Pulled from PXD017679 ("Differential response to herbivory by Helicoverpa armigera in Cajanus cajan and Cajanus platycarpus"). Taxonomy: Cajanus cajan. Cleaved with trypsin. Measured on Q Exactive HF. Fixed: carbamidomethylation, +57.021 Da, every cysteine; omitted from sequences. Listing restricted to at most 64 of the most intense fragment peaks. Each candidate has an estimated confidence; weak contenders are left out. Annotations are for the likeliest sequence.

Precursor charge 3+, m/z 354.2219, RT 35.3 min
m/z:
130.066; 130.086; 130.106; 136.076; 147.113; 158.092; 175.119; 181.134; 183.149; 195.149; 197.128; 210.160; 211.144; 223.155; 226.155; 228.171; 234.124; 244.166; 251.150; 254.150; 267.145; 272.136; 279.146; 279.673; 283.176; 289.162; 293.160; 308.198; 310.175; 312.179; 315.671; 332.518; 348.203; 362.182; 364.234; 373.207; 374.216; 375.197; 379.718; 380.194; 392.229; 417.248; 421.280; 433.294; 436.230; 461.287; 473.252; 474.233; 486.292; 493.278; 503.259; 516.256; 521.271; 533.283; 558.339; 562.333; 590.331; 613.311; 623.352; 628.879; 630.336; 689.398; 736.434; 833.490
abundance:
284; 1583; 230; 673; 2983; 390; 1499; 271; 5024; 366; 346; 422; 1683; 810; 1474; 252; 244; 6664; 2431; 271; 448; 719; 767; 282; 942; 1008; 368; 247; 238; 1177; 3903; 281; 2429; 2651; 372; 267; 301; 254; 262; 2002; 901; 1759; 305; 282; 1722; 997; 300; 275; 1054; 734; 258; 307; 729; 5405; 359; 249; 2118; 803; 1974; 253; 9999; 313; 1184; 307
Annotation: y2 = 244.166, y1 = 147.113, HLE-H2O internal = 362.182, PLH internal = 348.203, PLHLE internal = 590.331, HLE internal = 380.194, y5 = 623.352, y7(2+) = 417.248, b2-NH3 = 211.144, y1-NH3 = 130.086, y2-H2O = 226.155, y6 = 736.434, y5(2+) = 312.179, y4 = 486.292, PLHL internal = 461.287, LHLE internal = 493.278, b2-H2O = 210.160, LHL internal = 364.234, b5-NH3 = 558.339, y7 = 833.490, b4-NH3 = 421.280, b5-NH3(2+) = 279.673, y3 = 373.207, b2 = 228.171, b3-NH3 = 308.198
Hits:
1) KVPLHLEPK (prob. 99%)
Monoisotopic mass: 1059.6441 Da
Bonds covered: 7 of 8
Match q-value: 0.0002